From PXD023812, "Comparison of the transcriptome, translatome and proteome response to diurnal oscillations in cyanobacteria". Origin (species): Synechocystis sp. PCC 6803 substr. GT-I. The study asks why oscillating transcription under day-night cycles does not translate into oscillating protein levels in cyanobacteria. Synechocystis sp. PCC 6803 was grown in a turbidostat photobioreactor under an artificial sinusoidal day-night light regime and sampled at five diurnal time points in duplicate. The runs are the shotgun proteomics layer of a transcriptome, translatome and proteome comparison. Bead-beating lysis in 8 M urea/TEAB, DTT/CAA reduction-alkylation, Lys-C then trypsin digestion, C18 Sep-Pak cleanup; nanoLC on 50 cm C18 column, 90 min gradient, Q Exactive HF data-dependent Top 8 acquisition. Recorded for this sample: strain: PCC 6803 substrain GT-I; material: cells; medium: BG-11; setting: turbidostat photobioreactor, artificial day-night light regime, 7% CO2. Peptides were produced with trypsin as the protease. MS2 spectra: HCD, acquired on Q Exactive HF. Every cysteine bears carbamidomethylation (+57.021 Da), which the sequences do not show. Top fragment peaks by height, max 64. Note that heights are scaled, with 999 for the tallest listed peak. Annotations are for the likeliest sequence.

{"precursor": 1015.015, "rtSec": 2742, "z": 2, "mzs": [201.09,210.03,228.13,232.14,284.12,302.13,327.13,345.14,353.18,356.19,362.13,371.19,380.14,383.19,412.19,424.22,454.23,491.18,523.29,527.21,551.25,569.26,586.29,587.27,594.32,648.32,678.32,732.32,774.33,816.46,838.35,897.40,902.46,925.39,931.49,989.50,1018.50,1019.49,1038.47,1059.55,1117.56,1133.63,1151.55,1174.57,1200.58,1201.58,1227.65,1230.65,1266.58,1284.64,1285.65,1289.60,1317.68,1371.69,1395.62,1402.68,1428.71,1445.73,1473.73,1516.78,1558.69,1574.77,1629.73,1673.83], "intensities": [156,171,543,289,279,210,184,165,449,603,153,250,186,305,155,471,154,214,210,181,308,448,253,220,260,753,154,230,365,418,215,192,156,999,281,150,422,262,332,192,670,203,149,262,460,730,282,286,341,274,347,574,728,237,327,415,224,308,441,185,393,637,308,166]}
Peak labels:
* 1574.77 = y(14)
* 356.19 = b(3)
* 1289.60 = y(11)
* 228.13 = b(2)
* 353.18 = int(EQL-H2O)
* 1473.73 = y(13)
* 816.46 = y(7)
* 1402.68 = y(12)
* 232.14 = y(2)
* 931.49 = y(8)
* 1174.57 = y(10)
* 371.19 = int(EQL)
* 1059.55 = y(9)
* 327.13 = int(QN(+0.98)T-H2O)
* 1673.83 = y(15)
* 345.14 = int(QN(+0.98)T)
Top candidate: VQQVTALDDQN(+0.98)TEQLLGR (confidence 98%)
Molecular formula: C84H141N25O33; Monoisotopic mass: 2028.0124 Da; Bonds covered: 11 of 17; Taxon: Synechocystis sp.; Precursor neutral mass: 2028.015 Da